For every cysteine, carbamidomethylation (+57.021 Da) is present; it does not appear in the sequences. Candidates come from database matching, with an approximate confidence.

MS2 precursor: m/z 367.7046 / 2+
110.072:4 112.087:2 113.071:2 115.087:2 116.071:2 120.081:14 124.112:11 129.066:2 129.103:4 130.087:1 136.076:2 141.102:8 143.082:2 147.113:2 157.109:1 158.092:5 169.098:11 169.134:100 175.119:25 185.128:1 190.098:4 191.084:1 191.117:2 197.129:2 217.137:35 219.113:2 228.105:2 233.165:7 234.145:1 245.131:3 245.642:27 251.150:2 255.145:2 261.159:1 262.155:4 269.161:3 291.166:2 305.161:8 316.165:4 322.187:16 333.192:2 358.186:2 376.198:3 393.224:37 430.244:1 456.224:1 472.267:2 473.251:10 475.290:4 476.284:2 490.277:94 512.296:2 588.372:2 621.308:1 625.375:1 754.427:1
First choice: LMPAFR (very high, 99%)
PTMs: none
Formula: C34H55N9O7S
Calculated monoisotopic mass: 733.3945 Da
Precursor mass error: +0.2 ppm
Bonds covered: 4 of 5
Precursor neutral mass: 733.395 Da
Fragment matches: 175.119: y1, 322.187: y2, 393.224: y3, 490.277: y4, 245.642: y4++, 245.131: b2, 157.109: y1-H2O, 158.092: y1-NH3, 305.161: y2-NH3, 376.198: y3-NH3, 472.267: y4-H2O, 473.251: y4-NH3, 217.137: a2, 141.102: internal PA-CO, 169.098: internal PA, 191.117: internal AF-CO, 219.113: internal AF, 316.165: internal PAF, 112.087: immonium R-NH3, 120.081: immonium F

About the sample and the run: Organism(s): Homo sapiens. The proteins underwent trypsin digestion. Fragmentation type: HCD.